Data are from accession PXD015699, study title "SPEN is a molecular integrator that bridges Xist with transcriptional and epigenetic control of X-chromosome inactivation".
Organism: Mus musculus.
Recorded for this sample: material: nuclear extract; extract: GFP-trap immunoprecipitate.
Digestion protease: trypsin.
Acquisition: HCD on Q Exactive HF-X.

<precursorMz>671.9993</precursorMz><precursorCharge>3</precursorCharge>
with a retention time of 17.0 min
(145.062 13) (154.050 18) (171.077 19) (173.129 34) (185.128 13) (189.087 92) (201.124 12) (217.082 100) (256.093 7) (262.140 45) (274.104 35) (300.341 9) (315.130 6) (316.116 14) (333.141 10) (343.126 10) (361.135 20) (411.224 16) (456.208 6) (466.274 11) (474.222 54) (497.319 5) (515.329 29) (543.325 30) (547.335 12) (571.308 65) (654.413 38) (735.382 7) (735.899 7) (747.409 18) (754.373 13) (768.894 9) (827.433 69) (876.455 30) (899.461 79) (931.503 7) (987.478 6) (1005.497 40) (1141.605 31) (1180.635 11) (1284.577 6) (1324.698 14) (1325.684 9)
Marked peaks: 262.14 y(2); 189.09 y(3)++; 474.22 y(4); 827.43 y(15)++; 899.46 y(17)++; 217.08 b(2); 274.10 b(3); 361.14 b(4); 1284.58 b(13); 456.21 y(4)-H2O; 256.09 b(3)-H2O; 343.13 b(4)-H2O; 333.14 a(4); 145.06 int GS
Top candidate: SEGSPSPRQESAAKKPDDK
How sure: probable, 90%
Close rivals: none
Modifications: none; Elemental formula: C82H136N26O33; Share of listed intensity explained: 51%; Bond coverage: 7 of 18; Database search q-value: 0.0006; Measured neutral mass: 2012.976 Da